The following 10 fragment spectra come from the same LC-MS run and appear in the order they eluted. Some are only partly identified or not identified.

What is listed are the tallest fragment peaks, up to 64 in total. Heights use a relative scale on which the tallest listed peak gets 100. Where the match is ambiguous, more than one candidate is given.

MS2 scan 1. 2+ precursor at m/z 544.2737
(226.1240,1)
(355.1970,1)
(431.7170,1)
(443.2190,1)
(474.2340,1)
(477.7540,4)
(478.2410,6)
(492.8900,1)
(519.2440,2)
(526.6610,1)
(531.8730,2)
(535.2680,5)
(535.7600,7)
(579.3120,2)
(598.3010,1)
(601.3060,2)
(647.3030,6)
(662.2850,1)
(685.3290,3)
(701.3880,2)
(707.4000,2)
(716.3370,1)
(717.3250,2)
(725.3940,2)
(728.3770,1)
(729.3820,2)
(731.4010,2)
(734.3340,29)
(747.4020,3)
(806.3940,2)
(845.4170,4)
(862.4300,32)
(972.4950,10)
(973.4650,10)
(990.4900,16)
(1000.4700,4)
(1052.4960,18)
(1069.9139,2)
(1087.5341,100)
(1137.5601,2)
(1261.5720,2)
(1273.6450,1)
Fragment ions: y4 at 519.2440, y5 at 647.3030, y6 at 734.3340, y7 at 862.4300, y7^2 at 431.7170, y8 at 990.4900, b6 at 725.3940, b8^2 at 477.7540, y6-H2O at 716.3370, y7-NH3 at 845.4170, y8-NH3 at 973.4650, b6-H2O at 707.4000, parent-H2O^2 at 535.2680, parent-NH3^2 at 535.7600, parent at 1087.5341
Candidate sequences:
#1 PQKSQRTQD - very strong, 99%
Molecular formula: C43H74N16O17; Error: -8.2 ppm

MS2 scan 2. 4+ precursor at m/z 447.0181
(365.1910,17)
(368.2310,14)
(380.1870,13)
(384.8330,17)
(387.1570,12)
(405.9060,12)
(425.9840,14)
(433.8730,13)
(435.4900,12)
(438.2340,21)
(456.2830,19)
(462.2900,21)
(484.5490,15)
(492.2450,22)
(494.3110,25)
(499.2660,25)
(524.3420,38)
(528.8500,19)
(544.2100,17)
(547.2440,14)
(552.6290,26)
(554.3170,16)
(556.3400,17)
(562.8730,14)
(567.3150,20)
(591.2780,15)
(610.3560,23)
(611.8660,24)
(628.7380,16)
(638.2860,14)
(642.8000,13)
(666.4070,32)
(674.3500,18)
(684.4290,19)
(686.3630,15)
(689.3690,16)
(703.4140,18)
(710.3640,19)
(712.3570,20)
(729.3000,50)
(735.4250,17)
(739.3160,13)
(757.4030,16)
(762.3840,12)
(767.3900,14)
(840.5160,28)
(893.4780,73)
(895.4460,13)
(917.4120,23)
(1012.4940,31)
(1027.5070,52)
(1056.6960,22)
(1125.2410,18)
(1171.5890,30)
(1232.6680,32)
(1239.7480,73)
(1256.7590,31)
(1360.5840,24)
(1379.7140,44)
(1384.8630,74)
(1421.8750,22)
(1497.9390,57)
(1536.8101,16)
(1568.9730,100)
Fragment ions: nothing assigned
Candidate sequences: unknown

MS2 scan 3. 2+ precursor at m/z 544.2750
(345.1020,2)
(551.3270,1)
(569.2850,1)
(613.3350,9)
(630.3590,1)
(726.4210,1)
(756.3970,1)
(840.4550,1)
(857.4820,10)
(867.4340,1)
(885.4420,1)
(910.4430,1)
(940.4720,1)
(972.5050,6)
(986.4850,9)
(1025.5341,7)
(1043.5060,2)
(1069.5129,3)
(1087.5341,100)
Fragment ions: y5 at 630.3590, y7 at 857.4820, y8 at 972.5050, b3 at 345.1020, b7 at 867.4340, y5-NH3 at 613.3350, y6-NH3 at 726.4210, y7-NH3 at 840.4550, parent at 1087.5341
Candidate sequences:
#1 DDNIPRRTT - very strong, 99%
Molecular formula: C43H74N16O17; Error: -5.8 ppm

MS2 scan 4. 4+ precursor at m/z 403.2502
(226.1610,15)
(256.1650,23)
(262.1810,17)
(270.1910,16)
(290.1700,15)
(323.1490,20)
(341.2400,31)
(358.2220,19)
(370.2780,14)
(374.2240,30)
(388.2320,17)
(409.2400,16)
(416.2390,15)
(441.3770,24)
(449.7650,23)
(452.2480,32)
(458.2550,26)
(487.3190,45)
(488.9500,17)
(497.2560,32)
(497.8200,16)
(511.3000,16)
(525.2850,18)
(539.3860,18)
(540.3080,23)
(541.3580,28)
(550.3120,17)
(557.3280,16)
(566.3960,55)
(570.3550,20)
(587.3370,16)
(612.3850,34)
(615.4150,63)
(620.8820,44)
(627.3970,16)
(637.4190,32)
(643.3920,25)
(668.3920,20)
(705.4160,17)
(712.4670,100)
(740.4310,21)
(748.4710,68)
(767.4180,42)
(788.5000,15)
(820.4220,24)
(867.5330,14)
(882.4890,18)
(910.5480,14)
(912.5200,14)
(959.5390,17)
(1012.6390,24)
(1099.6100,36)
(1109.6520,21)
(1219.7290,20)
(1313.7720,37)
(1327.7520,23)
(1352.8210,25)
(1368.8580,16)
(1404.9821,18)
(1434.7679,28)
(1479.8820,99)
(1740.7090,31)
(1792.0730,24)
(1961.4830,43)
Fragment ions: nothing assigned
Candidate sequences: none found

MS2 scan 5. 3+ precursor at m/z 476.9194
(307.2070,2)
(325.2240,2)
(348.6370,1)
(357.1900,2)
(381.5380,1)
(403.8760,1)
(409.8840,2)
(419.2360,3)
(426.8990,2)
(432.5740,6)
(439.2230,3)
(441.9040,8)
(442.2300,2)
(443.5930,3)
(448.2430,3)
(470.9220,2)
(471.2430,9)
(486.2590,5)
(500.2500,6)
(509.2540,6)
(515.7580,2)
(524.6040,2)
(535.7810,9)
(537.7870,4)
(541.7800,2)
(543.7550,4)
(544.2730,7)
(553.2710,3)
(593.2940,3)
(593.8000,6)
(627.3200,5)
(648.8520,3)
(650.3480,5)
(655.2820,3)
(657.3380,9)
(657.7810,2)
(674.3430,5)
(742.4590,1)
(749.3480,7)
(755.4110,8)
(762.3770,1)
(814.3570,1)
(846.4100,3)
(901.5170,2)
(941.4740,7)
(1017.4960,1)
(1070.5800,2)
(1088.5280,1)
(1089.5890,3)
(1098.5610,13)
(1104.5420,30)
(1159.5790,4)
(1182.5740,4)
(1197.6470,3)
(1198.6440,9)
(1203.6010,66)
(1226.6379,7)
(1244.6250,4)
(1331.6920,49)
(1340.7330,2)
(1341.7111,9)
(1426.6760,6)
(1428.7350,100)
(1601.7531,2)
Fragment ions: y5 at 627.3200, y6 at 755.4110, y8 at 941.4740, y8^2 at 471.2430, y9 at 1104.5420, y10 at 1203.6010, y11 at 1331.6920, b3 at 325.2240, b6 at 674.3430, y9-H2O^2 at 543.7550, y9-NH3^2 at 544.2730, y10-H2O^2 at 593.2940, y10-NH3^2 at 593.8000, b3-H2O at 307.2070, b6-NH3 at 657.3380, parent-H2O^3 at 470.9220, parent at 1428.7350
Candidate sequences:
#1 PKVYGEKRDLHS - strong, 90%
Molecular formula: C63H101N19O19; Error: -11.0 ppm

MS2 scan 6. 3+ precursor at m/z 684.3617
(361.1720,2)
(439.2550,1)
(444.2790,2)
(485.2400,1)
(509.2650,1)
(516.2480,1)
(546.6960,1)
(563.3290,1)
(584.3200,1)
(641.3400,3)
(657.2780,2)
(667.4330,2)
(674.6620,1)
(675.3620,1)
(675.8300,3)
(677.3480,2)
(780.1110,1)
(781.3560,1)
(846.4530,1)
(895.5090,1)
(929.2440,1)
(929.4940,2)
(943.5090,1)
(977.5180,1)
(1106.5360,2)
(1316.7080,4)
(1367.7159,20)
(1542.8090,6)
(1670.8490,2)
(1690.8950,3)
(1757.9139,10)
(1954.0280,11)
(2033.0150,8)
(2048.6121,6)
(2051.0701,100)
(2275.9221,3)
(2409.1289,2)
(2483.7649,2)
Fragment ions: y3 at 361.1720, y12 at 1316.7080, y14 at 1542.8090, y15 at 1670.8490, y16 at 1757.9139, y18 at 1954.0280, y18^2 at 977.5180, b5 at 509.2650, b16 at 1690.8950, y8-NH3 at 943.5090, parent at 2051.0701
Candidate sequences:
#1 PPVSQPEGSIVLRSKDGRE - strong, 90%
Molecular formula: C87H147N27O30; Error: -8.5 ppm

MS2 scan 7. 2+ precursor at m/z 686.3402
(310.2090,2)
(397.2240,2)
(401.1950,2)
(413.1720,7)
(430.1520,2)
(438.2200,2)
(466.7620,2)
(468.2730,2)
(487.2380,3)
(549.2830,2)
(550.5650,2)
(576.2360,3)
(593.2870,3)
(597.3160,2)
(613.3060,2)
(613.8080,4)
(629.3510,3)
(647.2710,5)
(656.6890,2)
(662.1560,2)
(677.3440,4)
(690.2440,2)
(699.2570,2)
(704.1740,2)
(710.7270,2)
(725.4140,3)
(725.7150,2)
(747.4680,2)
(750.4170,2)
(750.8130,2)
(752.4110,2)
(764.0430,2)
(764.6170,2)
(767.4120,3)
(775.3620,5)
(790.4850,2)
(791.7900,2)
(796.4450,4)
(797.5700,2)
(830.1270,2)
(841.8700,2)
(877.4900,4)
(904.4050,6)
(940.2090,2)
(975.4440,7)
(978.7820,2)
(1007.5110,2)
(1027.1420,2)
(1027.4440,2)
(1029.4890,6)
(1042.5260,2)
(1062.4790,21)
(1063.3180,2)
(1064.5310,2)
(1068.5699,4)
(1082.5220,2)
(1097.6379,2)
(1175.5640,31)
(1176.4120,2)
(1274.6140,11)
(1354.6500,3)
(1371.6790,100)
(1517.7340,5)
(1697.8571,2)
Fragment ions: y3 at 413.1720, y4 at 576.2360, y5 at 647.2710, y6 at 775.3620, y7 at 904.4050, y8 at 975.4440, y9 at 1062.4790, y10 at 1175.5640, y11 at 1274.6140, b3 at 310.2090, b5 at 468.2730, b6 at 597.3160, b7 at 725.4140, b8 at 796.4450, b11^2 at 613.3060, parent-H2O^2 at 677.3440, parent at 1371.6790, internal-ISAE at 401.1950
Candidate sequences:
#1 PVISAEKAYHEQ - strong, 95%
Molecular formula: C61H94N16O20; Error: -12.5 ppm

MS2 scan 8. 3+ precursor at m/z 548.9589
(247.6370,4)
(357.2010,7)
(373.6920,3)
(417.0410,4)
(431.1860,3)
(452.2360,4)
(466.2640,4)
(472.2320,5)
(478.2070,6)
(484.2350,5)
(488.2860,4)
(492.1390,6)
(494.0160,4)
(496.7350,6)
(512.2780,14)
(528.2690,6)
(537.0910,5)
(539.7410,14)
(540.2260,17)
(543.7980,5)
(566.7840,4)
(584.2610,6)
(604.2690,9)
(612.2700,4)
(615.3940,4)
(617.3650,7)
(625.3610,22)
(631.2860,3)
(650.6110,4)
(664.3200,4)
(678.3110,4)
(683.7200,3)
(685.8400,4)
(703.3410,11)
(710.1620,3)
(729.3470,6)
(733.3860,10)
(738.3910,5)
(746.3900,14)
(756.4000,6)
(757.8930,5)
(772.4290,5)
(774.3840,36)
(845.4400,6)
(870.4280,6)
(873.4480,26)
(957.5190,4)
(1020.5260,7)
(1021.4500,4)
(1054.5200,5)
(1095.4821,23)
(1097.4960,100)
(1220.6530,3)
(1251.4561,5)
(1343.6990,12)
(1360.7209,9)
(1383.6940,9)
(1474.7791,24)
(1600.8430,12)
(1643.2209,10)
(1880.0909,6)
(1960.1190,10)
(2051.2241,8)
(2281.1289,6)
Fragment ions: y4 at 512.2780, y5 at 625.3610, y6 at 772.4290, y11 at 1360.7209, y12 at 1474.7791, b6 at 703.3410, b7 at 774.3840, b8 at 873.4480, b9 at 1020.5260, y4-H2O^2 at 247.6370, y11-NH3 at 1343.6990, a7 at 746.3900
Candidate sequences:
#1 GLNDRFAVFIEKVH - strong, 95%
Molecular formula: C76H117N21O20; Error: -14.3 ppm

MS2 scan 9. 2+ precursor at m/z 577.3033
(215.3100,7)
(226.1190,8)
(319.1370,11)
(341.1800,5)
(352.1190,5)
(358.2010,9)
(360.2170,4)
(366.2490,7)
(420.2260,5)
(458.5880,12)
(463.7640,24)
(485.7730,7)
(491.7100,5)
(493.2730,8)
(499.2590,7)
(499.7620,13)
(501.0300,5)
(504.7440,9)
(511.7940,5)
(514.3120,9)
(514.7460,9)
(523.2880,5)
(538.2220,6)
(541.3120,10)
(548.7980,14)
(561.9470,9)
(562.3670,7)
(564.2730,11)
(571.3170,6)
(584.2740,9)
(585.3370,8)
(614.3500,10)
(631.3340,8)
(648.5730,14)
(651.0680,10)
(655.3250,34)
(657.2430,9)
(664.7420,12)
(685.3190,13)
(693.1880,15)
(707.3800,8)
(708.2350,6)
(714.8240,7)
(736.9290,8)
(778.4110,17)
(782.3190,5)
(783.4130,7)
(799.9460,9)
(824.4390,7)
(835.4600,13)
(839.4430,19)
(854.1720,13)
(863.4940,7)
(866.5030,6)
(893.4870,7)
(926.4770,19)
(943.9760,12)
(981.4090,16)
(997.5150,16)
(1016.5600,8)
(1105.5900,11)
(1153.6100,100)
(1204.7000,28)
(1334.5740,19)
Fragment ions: y2 at 319.1370, y5 at 655.3250, y7 at 839.4430, y7^2 at 420.2260, y8 at 926.4770, y9 at 997.5150, y9^2 at 499.2590, y10^2 at 548.7980, b8 at 707.3800, b9 at 835.4600, b10^2 at 499.7620, parent at 1153.6100
Candidate sequences:
#1 GVASALAHKYH - very strong, 99%
Molecular formula: C52H80N16O14; Error: -10.3 ppm

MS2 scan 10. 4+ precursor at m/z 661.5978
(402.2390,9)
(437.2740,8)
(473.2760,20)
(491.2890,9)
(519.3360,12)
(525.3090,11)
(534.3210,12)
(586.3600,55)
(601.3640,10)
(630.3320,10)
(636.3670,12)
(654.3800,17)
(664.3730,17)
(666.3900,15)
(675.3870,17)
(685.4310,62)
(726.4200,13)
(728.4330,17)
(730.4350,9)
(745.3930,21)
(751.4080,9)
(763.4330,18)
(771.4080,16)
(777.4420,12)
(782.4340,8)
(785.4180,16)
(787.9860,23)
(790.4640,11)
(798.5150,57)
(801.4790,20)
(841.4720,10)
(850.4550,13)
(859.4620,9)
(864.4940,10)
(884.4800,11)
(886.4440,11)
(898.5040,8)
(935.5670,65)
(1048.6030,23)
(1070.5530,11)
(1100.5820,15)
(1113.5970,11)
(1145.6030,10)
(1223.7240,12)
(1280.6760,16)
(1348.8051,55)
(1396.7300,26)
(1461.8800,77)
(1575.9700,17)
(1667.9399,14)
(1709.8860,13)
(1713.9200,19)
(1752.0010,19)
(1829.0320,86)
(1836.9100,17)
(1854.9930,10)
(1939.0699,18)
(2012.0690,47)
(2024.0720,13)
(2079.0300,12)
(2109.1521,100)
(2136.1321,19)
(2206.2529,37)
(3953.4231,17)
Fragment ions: nothing assigned
Candidate sequences: unidentified

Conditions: The sample was prepared from Rattus norvegicus. Fast-scan cyclic voltammetry at carbon microelectrodes was used to co-detect dopamine and met-enkephalin release in rat striatal slices under electrical stimulation of varying parameters. Peptides released from slices were captured on C18 microbeads and analysed by mass spectrometry to validate the enkephalin signals. The sample: material: striatal slice releasate; extract: C18 microbead capture. No digest: the peptides were measured without adding a protease. Instrument: timsTOF Pro 2.